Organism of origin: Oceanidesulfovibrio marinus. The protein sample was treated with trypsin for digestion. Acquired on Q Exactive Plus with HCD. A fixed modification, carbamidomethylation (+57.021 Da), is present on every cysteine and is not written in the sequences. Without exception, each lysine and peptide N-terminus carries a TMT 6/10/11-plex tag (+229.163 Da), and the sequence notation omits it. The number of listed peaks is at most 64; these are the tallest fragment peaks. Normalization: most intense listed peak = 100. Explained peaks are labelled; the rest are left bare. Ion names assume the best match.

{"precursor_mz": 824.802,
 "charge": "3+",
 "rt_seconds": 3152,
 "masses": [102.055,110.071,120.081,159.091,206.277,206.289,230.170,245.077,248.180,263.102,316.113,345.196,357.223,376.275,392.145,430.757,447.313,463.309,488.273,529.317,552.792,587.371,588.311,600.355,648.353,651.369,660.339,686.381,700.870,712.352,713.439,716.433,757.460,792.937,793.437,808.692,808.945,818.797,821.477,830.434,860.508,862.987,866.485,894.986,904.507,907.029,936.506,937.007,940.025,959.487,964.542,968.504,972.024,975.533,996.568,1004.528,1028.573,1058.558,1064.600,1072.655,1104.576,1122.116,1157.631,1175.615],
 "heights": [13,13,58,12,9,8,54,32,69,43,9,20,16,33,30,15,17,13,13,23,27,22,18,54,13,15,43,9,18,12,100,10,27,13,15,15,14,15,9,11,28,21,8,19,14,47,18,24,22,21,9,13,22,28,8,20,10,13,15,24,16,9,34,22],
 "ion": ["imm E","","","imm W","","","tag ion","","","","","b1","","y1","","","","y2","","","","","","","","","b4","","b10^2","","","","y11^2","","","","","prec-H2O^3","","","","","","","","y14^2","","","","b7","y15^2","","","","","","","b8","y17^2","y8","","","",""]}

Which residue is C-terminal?
K (lysine).

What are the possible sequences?
DSLDAVEVWRPLAQSLSK
Confidence: almost certain

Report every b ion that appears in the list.
b1, b4, b7, b8 and b10.